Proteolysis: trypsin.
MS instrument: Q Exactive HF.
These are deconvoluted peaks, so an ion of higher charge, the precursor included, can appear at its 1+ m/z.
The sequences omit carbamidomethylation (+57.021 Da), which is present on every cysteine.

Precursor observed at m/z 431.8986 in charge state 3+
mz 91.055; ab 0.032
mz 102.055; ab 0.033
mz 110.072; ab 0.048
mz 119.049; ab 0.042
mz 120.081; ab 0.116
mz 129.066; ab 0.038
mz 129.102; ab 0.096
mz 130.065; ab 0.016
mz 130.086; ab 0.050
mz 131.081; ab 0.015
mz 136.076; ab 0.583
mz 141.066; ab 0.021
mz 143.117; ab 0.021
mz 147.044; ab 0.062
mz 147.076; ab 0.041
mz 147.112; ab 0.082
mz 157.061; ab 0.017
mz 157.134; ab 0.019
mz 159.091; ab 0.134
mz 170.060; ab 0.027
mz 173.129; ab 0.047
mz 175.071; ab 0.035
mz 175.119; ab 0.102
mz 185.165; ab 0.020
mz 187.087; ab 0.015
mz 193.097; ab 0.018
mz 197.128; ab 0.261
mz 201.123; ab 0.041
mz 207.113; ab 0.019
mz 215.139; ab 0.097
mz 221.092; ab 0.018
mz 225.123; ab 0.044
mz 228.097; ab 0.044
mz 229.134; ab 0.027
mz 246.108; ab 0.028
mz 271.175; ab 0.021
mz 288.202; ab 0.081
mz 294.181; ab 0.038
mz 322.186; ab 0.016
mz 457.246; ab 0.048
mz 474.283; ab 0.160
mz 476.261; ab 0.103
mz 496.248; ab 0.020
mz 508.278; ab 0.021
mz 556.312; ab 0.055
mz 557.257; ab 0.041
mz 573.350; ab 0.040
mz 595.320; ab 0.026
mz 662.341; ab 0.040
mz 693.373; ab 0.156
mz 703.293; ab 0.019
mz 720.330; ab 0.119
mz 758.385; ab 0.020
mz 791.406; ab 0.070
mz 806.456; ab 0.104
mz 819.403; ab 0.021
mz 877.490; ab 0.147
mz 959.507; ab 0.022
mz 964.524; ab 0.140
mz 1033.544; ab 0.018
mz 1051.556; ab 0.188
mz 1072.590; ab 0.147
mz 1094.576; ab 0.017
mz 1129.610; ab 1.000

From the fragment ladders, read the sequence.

The precursor appears at m/z 431.8986 with charge 3+; its neutral mass is 1292.674 Da.

Beginning at water plus a proton (19.018), read the y ions from the C-terminus:
y1 147.112: +128.094 = K
y2 294.181: +147.069 = F
y3 457.246: +163.065 = Y
y4 556.312: +99.066 = V
y5 693.373: +137.061 = H
y6 806.456: +113.083 = L/I
y7 877.490: +71.034 = A
y8 964.524: +87.034 = S
y9 1051.556: +87.032 = S
Beyond the last y ion, up to the whole peptide (MH+): 242.13 = perhaps E + L/I, or K + N (order unknown)

These steps get as far as {242.13}SSALHVYFK, leaving the gaps open. I and L are not distinguished.

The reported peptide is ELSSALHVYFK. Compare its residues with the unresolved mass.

242.13 = EL (calculated 242.127)
The peptide's calculated mass is 1292.676 Da.

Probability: 99%
Peak identities: a1 (102.055) | imm(H) (110.072) | imm(F) (120.081) | y1-H2O (129.102) | y1-NH3 (130.086) | imm(Y) (136.076) | y1 (147.112) | a2 (215.139) | b2-H2O (225.123) | internal SSA-H2O (228.097) | internal SSA (246.108) | y2 (294.181) | internal ALH (322.186) | y3 (457.246) | y4 (556.312) | y5 (693.373) | y6 (806.456) | y7 (877.490) | y8 (964.524) | y9-H2O (1033.544) | y9 (1051.556)